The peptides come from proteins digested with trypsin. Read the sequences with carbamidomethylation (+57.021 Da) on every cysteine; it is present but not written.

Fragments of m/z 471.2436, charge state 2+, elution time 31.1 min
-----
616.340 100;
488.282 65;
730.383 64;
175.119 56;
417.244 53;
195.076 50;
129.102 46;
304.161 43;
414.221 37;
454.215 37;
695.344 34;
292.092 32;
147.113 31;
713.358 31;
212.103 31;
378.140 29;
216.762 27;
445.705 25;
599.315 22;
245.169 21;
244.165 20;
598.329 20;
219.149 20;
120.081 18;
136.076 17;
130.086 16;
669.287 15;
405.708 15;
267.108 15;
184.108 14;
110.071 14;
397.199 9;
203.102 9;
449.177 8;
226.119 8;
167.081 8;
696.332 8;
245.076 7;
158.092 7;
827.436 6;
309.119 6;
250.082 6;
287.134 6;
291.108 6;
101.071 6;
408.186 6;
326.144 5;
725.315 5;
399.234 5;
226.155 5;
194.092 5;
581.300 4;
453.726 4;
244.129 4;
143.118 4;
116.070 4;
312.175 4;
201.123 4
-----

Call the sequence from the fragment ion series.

Converting the precursor at m/z 471.2436 (2+) to neutral mass gives 940.473 Da.

In the y series, reading runs from the C-terminus and begins at water plus a proton (19.018):
y1 175.119: +156.101 = R
y2 304.161: +129.042 = E
y3 417.244: +113.083 = L/I
y4 488.282: +71.038 = A
y5 616.340: +128.058 = Q
y6 730.383: +114.043 = N
y7 827.436: +97.053 = P
Last y ion to whole peptide (MH+): 114.04 = N

b series read N-terminus first; origin at a proton (1.007):
b2 212.103: +211.096 = perhaps N + P (order unknown)
b3 326.144: +114.041 = N

NPNQALER matches; calculated mass 940.473 Da. These steps cannot tell L from I.

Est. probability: 0.99
Assignments: 101.071: imm Q, 158.092: y1-17, 175.119: y1, 184.108: a2, 194.092: b2-18, 195.076: b2-17, 212.103: b2, 287.134: y2-17, 304.161: y2, 309.119: b3-17, 326.144: b3, 399.234: y3-18, 405.708: y7-17^2+, 414.221: y7^2+, 417.244: y3, 488.282: y4, 598.329: y5-18, 599.315: y5-17, 616.340: y5, 713.358: y6-17, 730.383: y6, 827.436: y7